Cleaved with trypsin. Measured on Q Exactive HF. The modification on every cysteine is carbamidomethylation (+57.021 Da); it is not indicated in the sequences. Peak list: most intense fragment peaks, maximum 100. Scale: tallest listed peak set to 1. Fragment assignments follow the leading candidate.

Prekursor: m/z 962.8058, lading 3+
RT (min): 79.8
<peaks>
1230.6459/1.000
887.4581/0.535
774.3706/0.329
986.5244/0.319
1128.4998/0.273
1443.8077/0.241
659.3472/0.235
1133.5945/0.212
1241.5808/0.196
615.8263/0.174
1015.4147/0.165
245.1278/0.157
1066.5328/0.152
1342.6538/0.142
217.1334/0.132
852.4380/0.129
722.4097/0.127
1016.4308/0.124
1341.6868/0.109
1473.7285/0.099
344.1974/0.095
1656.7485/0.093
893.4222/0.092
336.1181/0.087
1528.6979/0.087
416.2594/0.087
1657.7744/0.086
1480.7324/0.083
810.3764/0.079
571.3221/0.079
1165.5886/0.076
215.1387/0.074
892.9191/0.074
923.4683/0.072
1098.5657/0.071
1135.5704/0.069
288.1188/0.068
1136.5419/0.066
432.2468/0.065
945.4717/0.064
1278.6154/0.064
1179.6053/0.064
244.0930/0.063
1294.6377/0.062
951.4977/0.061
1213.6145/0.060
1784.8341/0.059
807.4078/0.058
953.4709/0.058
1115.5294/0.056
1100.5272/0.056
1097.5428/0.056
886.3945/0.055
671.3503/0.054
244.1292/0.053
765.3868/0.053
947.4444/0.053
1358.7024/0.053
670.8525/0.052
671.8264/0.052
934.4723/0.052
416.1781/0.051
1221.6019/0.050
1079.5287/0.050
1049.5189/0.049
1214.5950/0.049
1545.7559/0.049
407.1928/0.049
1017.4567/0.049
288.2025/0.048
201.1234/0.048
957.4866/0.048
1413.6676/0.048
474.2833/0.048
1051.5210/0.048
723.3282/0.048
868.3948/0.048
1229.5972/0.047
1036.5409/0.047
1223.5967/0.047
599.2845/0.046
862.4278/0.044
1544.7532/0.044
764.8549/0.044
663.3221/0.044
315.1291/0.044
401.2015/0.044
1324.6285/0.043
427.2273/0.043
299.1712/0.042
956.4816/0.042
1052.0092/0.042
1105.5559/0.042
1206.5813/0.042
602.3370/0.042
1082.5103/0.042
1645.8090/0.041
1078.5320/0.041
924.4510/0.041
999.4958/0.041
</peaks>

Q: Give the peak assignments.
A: 288.2025: y2+; 416.2594: y4+; 659.3472: y6+; 774.3706: y7+; 887.4581: y8+; 986.5244: y9+; 1133.5945: y10+; 1230.6459: y11+; 615.8263: y11++; 1358.7024: y12+; 1473.7285: y13+; 1544.7532: y14+; 1645.8090: y15+; 336.1181: b3+; 1015.4147: b8+; 1128.4998: b9+; 1241.5808: b10+; 671.8264: b11++; 1413.6676: b12+; 1528.6979: b13+; 764.8549: b13++; 1656.7485: b14+; 1213.6145: y11-NH3+; 1341.6868: y12-NH3+; 670.8525: y12-H2O++; 671.3503: y12-NH3++; 1324.6285: b11-H2O+; 868.3948: b15-H2O++; 215.1387: LT internal; 217.1334: PF-CO internal; 244.0930: DQ internal; 245.1278: PF internal; 288.1188: TAD internal; 315.1291: ADQ internal; 344.1974: PFV internal; 401.2015: LTAD internal; 416.1781: TADQ internal; 1545.7559: y14+ 13C

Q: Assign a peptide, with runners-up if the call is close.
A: YGDVCKYEILTADQPFVIDNEGAIR (99%)